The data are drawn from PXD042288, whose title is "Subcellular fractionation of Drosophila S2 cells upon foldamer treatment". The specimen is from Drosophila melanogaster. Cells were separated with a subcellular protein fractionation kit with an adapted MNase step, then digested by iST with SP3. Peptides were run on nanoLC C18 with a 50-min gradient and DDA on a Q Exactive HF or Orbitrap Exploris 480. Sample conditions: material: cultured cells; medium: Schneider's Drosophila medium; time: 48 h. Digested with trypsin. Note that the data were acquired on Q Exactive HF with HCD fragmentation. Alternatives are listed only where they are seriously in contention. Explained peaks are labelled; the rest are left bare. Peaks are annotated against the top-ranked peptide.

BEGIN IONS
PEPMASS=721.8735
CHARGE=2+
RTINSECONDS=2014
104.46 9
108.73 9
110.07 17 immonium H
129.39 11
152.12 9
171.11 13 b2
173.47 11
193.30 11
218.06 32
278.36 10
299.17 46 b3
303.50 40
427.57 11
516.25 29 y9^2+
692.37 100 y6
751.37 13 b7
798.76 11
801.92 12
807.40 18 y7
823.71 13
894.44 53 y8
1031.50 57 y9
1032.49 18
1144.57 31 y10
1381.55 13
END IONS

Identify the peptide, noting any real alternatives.
AVQIHSDPYSAVR
Posterior probability: 99%

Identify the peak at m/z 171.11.
The peak at m/z 171.11 is b2: the first 2 residues (AV), charge 1+.